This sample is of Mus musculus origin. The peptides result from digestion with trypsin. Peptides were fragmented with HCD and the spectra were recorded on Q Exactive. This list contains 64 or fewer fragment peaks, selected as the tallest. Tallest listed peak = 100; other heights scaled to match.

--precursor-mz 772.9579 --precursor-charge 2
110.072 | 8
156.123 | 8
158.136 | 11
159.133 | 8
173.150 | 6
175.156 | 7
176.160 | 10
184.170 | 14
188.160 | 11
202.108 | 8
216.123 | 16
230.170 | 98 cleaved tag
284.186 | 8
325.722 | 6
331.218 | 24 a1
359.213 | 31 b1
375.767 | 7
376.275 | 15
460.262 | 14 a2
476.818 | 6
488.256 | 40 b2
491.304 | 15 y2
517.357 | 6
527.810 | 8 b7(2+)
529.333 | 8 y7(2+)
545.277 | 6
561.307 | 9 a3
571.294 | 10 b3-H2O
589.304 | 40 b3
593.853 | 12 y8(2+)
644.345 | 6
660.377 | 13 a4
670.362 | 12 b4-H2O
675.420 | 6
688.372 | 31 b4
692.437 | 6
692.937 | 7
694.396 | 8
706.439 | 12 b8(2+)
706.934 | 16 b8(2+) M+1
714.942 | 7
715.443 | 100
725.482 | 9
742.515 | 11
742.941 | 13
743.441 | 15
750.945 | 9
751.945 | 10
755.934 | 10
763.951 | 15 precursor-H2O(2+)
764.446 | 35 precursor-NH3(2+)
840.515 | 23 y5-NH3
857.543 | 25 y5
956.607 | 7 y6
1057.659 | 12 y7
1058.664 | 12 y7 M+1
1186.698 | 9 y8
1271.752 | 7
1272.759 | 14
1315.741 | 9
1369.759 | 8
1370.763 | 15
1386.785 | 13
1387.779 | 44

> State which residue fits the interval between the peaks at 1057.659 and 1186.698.
With a residue mass of 129.043, glutamate (E) matches the gap of 129.039.

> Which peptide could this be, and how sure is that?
{"[TMT6plex]-EETVPLRK[TMT6plex]D": "firm"}